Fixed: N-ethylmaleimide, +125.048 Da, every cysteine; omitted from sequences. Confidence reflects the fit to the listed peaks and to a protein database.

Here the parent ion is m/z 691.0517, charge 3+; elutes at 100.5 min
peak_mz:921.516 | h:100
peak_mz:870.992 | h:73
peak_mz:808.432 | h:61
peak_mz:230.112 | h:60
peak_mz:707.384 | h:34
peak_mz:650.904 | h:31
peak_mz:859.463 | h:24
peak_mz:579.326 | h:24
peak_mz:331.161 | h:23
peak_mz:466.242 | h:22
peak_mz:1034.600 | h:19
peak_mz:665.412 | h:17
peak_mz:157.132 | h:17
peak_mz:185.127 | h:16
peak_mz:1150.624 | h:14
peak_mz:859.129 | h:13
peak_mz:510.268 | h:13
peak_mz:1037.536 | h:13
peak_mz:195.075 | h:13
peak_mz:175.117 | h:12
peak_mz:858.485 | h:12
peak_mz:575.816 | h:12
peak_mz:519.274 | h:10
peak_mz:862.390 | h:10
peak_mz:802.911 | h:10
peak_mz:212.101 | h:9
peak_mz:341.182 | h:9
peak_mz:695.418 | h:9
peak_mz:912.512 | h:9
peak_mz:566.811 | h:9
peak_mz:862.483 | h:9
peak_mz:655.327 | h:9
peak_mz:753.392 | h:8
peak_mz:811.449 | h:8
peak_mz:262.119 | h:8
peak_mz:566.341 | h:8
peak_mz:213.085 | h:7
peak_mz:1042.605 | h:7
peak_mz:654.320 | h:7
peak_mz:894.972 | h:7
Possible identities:
  TQTPIRNPELLTQLYQR (0.99)
Modifications: none | Elemental formula: C91H151N27O28 | Error: +5.3 ppm | Intensity explained: 70% | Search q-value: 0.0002 | Measured neutral mass: 2070.133 Da | Residues whose order the peaks leave open: T1-Q2, P4-N7, P8-E9, Y15-Q16
Explained peaks: 175.117 is y(1); 212.101 is b(2)-H2O; 213.085 is b(2)-NH3; 230.112 is b(2); 331.161 is b(3); 466.242 is y(3); 510.268 is b(9)-H2O²⁺; 519.274 is b(9)²⁺; 566.811 is b(10)-H2O²⁺; 575.816 is b(10)²⁺; 579.326 is y(4); 707.384 is y(5); 808.432 is y(6); 811.449 is b(7); 862.483 is y(14)-NH3²⁺; 870.992 is y(14)²⁺; 912.512 is y(15)-H2O²⁺; 921.516 is y(7); 1034.600 is y(8); 1037.536 is b(9); 1150.624 is b(10)

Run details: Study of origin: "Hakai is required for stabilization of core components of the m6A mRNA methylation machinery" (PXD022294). The sample under study is from Drosophila melanogaster. Experimental condition: strain: S2R+; material: cells; silac mix: Hakai knockdown (heavy) vs lacZ control knockdown (light), forward. Enzyme used for proteolysis: trypsin. The instrument in this experiment was Q Exactive Plus; ions were fragmented by HCD.